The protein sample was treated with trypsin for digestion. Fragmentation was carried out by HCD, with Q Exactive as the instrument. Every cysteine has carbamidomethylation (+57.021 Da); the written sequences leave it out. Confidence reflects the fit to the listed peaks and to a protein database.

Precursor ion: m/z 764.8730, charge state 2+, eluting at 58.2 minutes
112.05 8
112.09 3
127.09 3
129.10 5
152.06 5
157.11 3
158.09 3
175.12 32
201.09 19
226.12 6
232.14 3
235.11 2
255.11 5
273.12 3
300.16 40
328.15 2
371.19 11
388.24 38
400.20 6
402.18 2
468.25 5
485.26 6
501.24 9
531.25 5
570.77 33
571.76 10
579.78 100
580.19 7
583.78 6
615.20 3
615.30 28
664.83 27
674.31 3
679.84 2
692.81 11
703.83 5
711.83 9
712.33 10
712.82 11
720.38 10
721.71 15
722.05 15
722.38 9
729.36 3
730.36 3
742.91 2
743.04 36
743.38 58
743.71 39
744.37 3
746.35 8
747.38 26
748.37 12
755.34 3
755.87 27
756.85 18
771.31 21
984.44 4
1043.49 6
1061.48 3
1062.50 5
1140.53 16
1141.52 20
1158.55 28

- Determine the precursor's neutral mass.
  1527.731 Da, calculated as (m/z − 1.00728) × 2.

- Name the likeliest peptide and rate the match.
  - AEVAPPSETSGN(+0.98)GRR	0.90

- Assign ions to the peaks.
  imm R-NH3 112.09
y1-H2O 157.11
y1-NH3 158.09
y1 175.12
b2 201.09
b3 300.16
b4 371.19
y3 388.24
b5 468.25
y4-H2O 485.26
y10++ 531.25
y11-H2O++ 570.77
y11++ 579.78
y12++ 615.30
y13++ 664.83
y7-H2O 730.36
y7 748.37
prec-H2O++ 755.87
y10-H2O 1043.49
y11-H2O 1140.53
y11 1158.55